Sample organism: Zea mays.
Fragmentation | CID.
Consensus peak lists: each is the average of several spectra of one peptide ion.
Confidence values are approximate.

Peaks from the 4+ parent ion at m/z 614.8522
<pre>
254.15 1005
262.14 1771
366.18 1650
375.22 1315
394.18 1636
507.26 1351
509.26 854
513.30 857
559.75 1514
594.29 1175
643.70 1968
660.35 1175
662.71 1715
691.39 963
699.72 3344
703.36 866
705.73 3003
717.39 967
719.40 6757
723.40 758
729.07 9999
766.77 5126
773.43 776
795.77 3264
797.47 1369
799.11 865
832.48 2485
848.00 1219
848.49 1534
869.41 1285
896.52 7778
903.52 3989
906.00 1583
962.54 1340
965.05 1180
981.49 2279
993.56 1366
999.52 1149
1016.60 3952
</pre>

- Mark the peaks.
  254.15 [b3-H2O], 262.14 [y2], 375.22 [y3], 394.18 [internal AQGH], 643.70 [y17+++], 660.35 [y6], 662.71 [y18+++], 691.39 [y12++], 729.07 [y20+++], 766.77 [y21+++], 773.43 [y7], 795.77 [y22+++], 797.47 [y14++], 848.00 [y15++], 848.49 [y15++ isotope], 896.52 [y16++], 965.05 [y17++], 993.56 [y18++], 999.52 [y9]

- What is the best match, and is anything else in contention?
  - ASLAQGHPTLVLLRPEIGLDIDK (0.99)

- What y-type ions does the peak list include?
  y2, y3, y6, y7, y9, y12, y14, y15, y16, y17, y18, y20, y21 and y22.

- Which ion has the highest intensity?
  m/z 729.07 is due to y20+++, that is, the last 20 residues (AQGHPTLVLLRPEIGLDIDK), charge 3+.

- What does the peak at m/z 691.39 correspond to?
  It is y12++ at m/z 691.39: the last 12 residues (LLRPEIGLDIDK), charge 2+.